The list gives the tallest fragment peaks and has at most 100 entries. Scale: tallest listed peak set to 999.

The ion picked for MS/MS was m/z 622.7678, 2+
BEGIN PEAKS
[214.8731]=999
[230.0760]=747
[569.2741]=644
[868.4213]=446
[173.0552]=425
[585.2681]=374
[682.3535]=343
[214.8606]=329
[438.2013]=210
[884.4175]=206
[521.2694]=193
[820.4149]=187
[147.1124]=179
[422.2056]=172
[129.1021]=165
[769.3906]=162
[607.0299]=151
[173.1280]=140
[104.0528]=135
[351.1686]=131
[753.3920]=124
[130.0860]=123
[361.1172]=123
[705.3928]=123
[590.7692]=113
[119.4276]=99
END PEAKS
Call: N[Deamidated]GGMDAIFSGM[Oxidation]K, 65%; or N[Deamidated]GGM[Oxidation]DAIFSGMK, 30%
The doubt is over which residue is modified.
From protein: Ni/Fe-hydrogenase, B-type cytochrome subunit (cybH, B9L8N4)
Location: 213-224
Neutral mass: 1243.521 Da
Ions assigned for the leading candidate: imm(M) at 104.05; y1-H2O at 129.10; y1-NH3 at 130.09; y1 at 147.11; b2 at 173.06; b3 at 230.08; y3 at 351.17; b4 at 361.12; y4 at 438.20; y5-CH4SO at 521.27; y5 at 585.27; p-CH4SO^2 at 590.77; y7-CH4SO at 705.39; y7 at 769.39; y8-CH4SO at 820.41; y8 at 884.42

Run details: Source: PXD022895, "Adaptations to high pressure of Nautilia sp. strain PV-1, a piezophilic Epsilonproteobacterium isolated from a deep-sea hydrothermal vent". The material is from Nautilia sp. PV-1. The sample: strain: PV-1; material: cells; genome: NZ_CP026530. Protein cleavage by trypsin. Instrument = Q Exactive HF.